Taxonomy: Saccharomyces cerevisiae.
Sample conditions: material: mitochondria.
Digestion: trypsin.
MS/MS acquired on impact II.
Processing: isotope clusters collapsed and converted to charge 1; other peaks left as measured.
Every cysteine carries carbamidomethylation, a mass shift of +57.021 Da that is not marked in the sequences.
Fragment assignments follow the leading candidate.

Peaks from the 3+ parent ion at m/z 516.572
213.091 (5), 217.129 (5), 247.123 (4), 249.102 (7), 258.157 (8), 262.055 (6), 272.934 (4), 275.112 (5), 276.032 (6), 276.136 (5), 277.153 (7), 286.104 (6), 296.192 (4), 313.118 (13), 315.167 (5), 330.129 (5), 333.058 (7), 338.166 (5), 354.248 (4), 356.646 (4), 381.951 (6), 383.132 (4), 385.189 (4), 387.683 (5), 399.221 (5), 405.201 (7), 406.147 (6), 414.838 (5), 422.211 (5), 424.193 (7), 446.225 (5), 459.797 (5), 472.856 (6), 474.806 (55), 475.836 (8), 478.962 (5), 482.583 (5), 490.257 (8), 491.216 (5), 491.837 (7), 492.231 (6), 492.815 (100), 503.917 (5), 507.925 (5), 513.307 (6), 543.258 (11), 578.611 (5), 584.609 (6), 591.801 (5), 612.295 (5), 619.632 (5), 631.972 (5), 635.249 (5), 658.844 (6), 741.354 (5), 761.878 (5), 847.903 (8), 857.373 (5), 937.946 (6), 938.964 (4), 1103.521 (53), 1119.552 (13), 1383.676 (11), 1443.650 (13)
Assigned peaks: y8 2+ 446.23, y4 490.26, y10-H2O 2+ 543.26, y10 1103.52
Peptide call: NGCIPDASKDDVEK [60%] / none of these [40%]